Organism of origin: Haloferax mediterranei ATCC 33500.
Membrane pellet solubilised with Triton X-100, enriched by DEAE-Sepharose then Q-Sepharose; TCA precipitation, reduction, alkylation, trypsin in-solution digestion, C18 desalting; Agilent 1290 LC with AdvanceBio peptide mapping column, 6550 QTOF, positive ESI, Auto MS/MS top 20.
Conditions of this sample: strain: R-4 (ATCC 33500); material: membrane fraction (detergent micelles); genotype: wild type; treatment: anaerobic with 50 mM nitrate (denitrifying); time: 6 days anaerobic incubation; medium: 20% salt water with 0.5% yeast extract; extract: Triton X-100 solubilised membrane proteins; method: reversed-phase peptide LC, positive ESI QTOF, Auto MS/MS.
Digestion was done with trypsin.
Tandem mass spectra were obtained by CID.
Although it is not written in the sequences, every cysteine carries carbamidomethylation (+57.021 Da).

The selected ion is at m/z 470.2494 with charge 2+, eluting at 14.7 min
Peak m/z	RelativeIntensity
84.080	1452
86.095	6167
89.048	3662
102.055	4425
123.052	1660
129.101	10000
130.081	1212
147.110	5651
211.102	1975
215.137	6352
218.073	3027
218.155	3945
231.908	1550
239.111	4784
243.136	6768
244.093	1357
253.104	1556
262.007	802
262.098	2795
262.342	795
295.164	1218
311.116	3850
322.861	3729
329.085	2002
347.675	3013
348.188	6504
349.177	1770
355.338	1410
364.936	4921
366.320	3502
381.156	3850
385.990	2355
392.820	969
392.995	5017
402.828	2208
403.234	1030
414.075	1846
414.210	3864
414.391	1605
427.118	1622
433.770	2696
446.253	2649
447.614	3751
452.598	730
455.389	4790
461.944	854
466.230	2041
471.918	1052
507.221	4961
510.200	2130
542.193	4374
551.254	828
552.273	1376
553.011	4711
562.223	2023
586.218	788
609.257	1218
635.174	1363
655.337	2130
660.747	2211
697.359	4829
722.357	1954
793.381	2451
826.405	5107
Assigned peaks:
immonium K-NH3 84.08
immonium L/I 86.10
immonium E 102.06
y_1-H2O 129.10
y_1 147.11
a_2 215.14
b_4-NH3^2+ 239.11
b_2 243.14
y_4 446.25
y_6 697.36
b_6 722.36
b_7 793.38
y_7 826.41
Candidate: LENHEVAK
Confidence: 0.95
PTMs: none
Molecular formula: C40H66N12O14
Mass error: +2.2 ppm
Intensity explained: 33%
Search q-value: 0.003
Protein match: ABC transporter substrate-binding protein (HFX_1687, I3R583)
Neutral mass: 938.484 Da
Stretches of unproven order: N3-H4, E5-V6